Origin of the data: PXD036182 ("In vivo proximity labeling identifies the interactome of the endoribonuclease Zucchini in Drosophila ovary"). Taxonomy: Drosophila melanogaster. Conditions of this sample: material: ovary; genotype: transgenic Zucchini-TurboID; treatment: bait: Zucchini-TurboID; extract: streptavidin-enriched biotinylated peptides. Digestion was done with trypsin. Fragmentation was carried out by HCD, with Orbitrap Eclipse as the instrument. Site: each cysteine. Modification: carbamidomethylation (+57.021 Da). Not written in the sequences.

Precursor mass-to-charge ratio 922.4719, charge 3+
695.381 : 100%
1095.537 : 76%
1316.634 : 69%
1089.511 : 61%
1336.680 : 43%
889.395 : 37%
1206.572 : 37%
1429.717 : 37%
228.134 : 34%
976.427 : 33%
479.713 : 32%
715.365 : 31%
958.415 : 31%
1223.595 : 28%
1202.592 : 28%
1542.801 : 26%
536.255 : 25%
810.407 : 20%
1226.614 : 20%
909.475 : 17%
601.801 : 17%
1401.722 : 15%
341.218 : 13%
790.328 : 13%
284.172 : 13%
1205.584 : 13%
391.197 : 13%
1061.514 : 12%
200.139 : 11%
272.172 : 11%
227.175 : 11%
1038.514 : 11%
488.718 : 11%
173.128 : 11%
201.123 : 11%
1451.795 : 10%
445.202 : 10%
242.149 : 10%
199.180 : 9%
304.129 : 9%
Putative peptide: [Gln->pyro-Glu]-QSRQCFVSILNIIQGEVDPSQVHK
Chance of being right: 99%
Mods: cyclisation to pyroglutamate on the N-terminus
Theoretical neutral mass: 2764.3966 Da
Error: -1.0 ppm
Protein's organism: Drosophila melanogaster
Neutral mass: 2764.394 Da
Residues whose order the peaks leave open: Q1-F6, P19-V22, H23-K24
Fragment ions: 284.172 (y2 +HK), 695.381 (y6), 810.407 (y7 +D), 909.475 (y8 +V), 1038.514 (y9 +E), 1095.537 (y10 +G), 1223.595 (y11 +Q), 1336.680 (y12 +I), 790.328 (b6), 889.395 (b7 +V), 445.202 (b7++), 976.427 (b8 +S), 488.718 (b8++), 1089.511 (b9 +I), 1202.592 (b10 +L), 601.801 (b10++), 1316.634 (b11 +N), 1429.717 (b12 +I), 715.365 (b12++), 1542.801 (b13 +I), 1205.584 (y11-H2O), 1206.572 (y11-NH3), 958.415 (b8-H2O), 479.713 (b8-H2O++), 536.255 (b9-H2O++), 1061.514 (a9), 1401.722 (a12), 173.128 (internal-SI-CO), 199.180 (internal-IL-CO), 200.139 (internal-LN-CO), 201.123 (internal-SI), 227.175 (internal-IL), 228.134 (internal-LN), 242.149 (internal-IQ), 341.218 (internal-ILN)